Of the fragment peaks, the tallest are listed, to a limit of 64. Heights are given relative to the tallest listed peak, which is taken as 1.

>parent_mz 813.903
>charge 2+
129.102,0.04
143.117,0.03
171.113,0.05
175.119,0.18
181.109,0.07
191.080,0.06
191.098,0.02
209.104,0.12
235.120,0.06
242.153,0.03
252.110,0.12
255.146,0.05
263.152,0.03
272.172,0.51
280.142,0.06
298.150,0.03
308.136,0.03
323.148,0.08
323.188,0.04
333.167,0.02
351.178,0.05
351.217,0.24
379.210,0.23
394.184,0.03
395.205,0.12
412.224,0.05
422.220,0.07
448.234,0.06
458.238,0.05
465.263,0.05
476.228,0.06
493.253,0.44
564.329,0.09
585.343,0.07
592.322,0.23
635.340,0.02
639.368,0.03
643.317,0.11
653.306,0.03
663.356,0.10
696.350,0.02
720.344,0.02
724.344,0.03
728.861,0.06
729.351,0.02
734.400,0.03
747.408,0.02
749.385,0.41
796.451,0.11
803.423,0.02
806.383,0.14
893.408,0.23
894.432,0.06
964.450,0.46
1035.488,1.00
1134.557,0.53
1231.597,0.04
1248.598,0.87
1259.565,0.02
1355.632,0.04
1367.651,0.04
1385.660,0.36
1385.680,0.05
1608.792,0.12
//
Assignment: VAAHNVAASYGQGEPR
Match confidence: firm
Modified residues: none
Calculated monoisotopic mass: 1625.7910 Da
Share of listed intensity explained: 79%
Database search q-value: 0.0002
Protein's organism: Streptomyces rimosus
Assigned peaks:
* 143.12 = a2
* 171.11 = b2
* 175.12 = y1
* 181.11 = internal-AH-CO
* 209.10 = internal-AH
* 242.15 = b3
* 252.11 = internal-HN
* 255.15 = y2-NH3
* 272.17 = y2
* 280.14 = internal-AAH
* 323.15 = internal-AHN
* 351.18 = internal-HNV
* 351.22 = a4
* 379.21 = b4
* 394.18 = internal-AAHN
* 458.24 = y4
* 476.23 = b5-NH3
* 493.25 = b5
* 564.33 = a6
* 592.32 = b6
* 643.32 = y6
* 663.36 = b7
* 720.34 = y14-NH3^2
* 734.40 = b8
* 803.42 = b9-H2O
* 806.38 = y7
* 893.41 = y8
* 964.45 = y9
* 1035.49 = y10
* 1134.56 = y11
* 1248.60 = y12
* 1355.63 = b14
* 1367.65 = y13-H2O
* 1385.66 = y13

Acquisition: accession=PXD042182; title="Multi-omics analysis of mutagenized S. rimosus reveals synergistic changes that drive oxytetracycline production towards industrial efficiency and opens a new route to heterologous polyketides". The sample comes from Streptomyces rimosus subsp. rimosus. Experimental condition: material: cells. The proteins were cleaved with trypsin. Acquisition instrument: Q Exactive HF. Note that fragments of known charge are reported as if singly charged.